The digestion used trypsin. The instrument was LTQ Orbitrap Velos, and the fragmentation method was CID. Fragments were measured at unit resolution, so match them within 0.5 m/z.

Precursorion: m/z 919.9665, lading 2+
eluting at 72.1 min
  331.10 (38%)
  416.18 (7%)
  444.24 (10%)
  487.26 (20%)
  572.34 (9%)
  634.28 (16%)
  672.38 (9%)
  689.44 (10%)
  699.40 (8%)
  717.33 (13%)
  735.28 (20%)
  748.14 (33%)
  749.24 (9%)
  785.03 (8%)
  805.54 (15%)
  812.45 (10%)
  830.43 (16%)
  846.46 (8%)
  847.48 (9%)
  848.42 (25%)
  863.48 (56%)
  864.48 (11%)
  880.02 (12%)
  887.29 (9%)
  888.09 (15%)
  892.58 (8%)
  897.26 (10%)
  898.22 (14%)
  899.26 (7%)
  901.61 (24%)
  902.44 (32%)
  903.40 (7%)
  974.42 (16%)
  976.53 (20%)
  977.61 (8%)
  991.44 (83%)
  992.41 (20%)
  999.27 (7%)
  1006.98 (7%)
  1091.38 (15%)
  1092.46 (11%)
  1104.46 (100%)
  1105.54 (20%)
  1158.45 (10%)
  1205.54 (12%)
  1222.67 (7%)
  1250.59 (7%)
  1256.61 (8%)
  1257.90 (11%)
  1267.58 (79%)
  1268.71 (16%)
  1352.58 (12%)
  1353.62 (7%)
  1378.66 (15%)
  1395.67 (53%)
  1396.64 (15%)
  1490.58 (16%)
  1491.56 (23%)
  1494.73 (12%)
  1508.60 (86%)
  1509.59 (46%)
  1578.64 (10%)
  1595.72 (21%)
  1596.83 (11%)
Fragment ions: 331.10 y3 | 487.26 y5 | 634.28 y6 | 863.48 y8 | 991.44 y9 | 1104.46 y10 | 1267.58 y11 | 1395.67 y12 | 1494.73 y13 | 748.14 y13++ | 444.24 b5 | 572.34 b6 | 735.28 b7 | 848.42 b8 | 976.53 b9 | 1091.38 b10 | 1205.54 b11 | 1352.58 b12 | 1508.60 b14 | 1595.72 b15 | 846.46 y8-NH3 | 974.42 y9-NH3 | 1250.59 y11-NH3 | 1378.66 y12-NH3 | 689.44 y12-H2O++ | 717.33 b7-H2O | 830.43 b8-H2O | 1490.58 b14-H2O | 1578.64 b15-NH3 | 416.18 a5 | 864.48 y8 13C | 977.61 b9 13C | 992.41 y9 13C | 1092.46 b10 13C | 1105.54 y10 13C | 1268.71 y11 13C | 1353.62 b12 13C | 1396.64 y12 13C | 1509.59 b14 13C | 1596.83 b15 13C
Leading candidate: ASSVVQYLQDNFGVSPK - very strong, 99%
Chemical formula: C82H127N21O27
Error: -1.4 ppm
Intensity explained: 78%
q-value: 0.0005